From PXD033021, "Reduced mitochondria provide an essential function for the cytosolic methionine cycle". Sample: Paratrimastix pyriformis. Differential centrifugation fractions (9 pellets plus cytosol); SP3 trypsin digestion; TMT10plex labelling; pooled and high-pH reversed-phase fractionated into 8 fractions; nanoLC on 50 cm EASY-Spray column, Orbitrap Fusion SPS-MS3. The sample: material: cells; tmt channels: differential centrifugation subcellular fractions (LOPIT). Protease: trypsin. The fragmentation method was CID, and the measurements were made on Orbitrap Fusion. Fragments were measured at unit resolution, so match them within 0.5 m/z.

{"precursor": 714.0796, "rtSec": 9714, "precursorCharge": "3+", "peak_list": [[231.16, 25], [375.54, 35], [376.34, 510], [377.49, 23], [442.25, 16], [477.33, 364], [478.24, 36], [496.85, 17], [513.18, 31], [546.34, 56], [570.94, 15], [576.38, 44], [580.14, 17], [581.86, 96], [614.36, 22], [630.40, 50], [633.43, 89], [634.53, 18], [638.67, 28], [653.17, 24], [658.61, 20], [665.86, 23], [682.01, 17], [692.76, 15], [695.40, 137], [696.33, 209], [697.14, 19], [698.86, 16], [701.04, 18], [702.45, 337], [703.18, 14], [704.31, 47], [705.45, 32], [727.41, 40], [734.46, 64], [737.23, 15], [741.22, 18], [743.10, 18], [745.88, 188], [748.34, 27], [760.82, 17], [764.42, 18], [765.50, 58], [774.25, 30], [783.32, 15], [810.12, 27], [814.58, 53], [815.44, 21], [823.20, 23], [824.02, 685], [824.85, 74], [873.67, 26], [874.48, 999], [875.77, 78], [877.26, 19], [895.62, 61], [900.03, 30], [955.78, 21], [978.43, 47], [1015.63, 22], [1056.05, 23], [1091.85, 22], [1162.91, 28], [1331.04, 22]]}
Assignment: [TMT6plex]-LTLGLPAPVAPAPVTPANPD [90%]
Elemental formula: C96[13C]4H163N22[15N]O28
Calculated mass: 2139.2142 Da
Error: +1.3 ppm
Share of listed intensity explained: 17%
Backbone bonds with an ion: 8 of 19
Measured neutral mass: 2139.217 Da
Labelled peaks: 231.16 y2; 513.18 y5; 581.86 b10²⁺; 630.40 b11²⁺; 665.86 b12²⁺; 695.40 y7-H2O; 696.33 y7-NH3; 697.14 y7-NH3 M+1; 727.41 b5; 814.58 b15²⁺; 895.62 b7; 955.78 b18²⁺; 978.43 y10; 1091.85 b9; 1162.91 b10